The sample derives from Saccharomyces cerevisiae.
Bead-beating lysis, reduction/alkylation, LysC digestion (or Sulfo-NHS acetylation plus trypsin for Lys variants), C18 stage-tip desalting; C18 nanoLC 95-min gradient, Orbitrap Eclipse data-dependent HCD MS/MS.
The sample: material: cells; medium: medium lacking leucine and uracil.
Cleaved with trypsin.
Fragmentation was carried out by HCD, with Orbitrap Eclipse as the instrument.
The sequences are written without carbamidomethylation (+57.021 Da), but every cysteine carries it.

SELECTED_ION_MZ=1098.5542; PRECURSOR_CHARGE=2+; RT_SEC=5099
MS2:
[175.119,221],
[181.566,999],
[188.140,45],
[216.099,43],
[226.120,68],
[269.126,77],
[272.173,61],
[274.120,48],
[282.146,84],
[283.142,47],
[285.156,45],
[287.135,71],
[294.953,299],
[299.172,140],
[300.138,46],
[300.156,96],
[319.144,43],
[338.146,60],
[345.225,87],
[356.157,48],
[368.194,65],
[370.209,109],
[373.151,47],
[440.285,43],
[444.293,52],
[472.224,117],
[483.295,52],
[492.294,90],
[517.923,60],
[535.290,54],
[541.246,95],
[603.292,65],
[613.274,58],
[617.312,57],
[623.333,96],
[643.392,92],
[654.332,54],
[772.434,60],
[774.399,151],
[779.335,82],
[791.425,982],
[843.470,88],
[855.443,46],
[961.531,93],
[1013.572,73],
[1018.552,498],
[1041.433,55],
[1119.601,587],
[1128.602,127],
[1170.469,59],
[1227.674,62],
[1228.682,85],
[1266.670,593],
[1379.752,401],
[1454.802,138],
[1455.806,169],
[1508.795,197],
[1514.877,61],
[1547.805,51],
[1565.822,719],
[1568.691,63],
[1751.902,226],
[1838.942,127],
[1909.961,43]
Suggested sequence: AAGSASWGELFTGK[+42.0106]PAMFK[+42.0106]R (0.90)
PTMs: acetylation on K14 and acetylation on K19
Theoretical neutral mass: 2195.0834 Da
Taxon: Saccharomyces cerevisiae
Order taken from the database: A1-S4, P15-A16
Ions assigned:
175.12,y1
216.10,internal-AGS
269.13,b4-H2O
274.12,internal-SW
282.15,internal-GEL-H2O
287.14,b4
300.14,internal-PAM
300.16,internal-GEL
345.23,y2
373.15,internal-WGE
492.29,y3
613.27,b7-H2O
617.31,internal-PAMFK[+42.0106]
623.33,y4
774.40,y6-NH3
791.43,y6
961.53,y7
1018.55,y8
1119.60,y9
1266.67,y10
1379.75,y11
1508.80,y12
1547.81,y13-H2O
1565.82,y13
1751.90,y14
1838.94,y15
1909.96,y16